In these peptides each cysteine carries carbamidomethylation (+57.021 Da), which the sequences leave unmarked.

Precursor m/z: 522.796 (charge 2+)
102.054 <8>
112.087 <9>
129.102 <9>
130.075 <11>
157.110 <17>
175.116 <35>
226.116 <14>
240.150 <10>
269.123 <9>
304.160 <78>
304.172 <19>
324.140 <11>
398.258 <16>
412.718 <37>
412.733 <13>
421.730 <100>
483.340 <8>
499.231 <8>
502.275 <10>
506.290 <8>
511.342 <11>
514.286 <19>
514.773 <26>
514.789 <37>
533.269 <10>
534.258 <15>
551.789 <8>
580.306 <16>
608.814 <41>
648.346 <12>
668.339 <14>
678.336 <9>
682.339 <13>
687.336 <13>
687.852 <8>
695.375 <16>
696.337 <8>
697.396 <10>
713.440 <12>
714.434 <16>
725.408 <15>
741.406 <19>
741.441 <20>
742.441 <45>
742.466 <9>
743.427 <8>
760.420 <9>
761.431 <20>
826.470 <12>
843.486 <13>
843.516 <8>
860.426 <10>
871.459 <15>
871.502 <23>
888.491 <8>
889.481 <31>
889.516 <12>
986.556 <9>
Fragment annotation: 304.160 (y2) | 175.116 (y1) | 741.441 (b6) | 514.286 (precursor-NH3^2) | 157.110 (y1-H2O) | 398.258 (b3) | 871.459 (y7-NH3) | 534.258 (y4) | 713.440 (a6) | 511.342 (b4) | 760.420 (y6) | 112.087 (R-NH3 immonium) | 888.491 (y7)
Top hit: RQLITEER, firm, 99%
Mods: none
Calculated mass: 1043.5724 Da
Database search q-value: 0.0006
Source protein: Dipeptidyl peptidase 4 (DPP4, P27487)
Location: 140-147
Precursor neutral mass: 1043.577 Da
Order not fixed by the main ion series: T5-E6

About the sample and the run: The sample was taken from Homo sapiens. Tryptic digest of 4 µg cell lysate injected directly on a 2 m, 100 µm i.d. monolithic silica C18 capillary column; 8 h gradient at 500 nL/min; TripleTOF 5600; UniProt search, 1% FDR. The proteins were cleaved with trypsin. Tandem mass spectra were obtained on TripleTOF 5600.